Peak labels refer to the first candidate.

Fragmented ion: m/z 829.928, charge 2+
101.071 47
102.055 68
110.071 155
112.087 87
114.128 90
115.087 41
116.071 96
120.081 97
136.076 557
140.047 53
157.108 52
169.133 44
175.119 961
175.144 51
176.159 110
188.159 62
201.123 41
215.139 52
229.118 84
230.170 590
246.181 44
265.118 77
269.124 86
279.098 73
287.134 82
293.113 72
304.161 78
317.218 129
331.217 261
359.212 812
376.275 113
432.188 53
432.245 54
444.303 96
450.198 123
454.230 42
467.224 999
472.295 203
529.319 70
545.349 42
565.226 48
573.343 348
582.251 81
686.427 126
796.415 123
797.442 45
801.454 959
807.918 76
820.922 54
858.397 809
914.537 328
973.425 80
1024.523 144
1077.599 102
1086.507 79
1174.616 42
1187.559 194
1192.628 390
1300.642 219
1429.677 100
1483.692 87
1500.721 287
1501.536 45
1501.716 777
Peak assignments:
y1 175.119
y2 304.161
y3 467.224
y4 582.251
y6 858.397
y7 973.425
y8 1086.507
y9 1187.559
y10 1300.642
b1 359.212
b2 472.295
b3 573.343
b4 686.427
b5 801.454
b6 914.537
b7 1077.599
b8 1192.628
y1-H2O 157.108
y2-NH3 287.134
y3-NH3 450.198
y4-NH3 565.226
b8-H2O 1174.616
a1 331.217
a2 444.303
a3 545.349
p-H2O++ 820.922
internal ID-CO 201.123
internal LT 215.139
internal ID 229.118
internal YE-CO 265.118
internal YD 279.098
internal YE 293.113
Imm-E 102.055
Imm-R-NH3 112.087
Imm-Y 136.076
intact tag 230.170
Candidate: [+229.1629]-ELTIDIYDYER (99%)
Mods: a TMT 6/10/11-plex tag on the N-terminus
Elemental formula: C72[13C]4H116N15[15N]O25
Calculated monoisotopic mass: 1657.8402 Da
Share of listed intensity explained: 75%
Neutral mass: 1657.841 Da
Stretches of unproven order: none

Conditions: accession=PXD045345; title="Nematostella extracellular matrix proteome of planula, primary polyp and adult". Material from Nematostella vectensis was analysed. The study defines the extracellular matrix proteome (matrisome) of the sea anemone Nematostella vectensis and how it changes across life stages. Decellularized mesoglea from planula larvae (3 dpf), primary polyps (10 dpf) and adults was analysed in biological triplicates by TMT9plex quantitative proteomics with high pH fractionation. Mesoglea decellularized with N-lauryl-sarcosinate and water washes; proteins solubilized in 1 M DTT at 90 °C, TCA precipitated, SP3 trypsin digestion, TMT10plex labelling pooled as TMT9plex, offline high pH RP fractionation, LC-MS/MS on Q Exactive. enzyme=trypsin. Instrument = Q Exactive.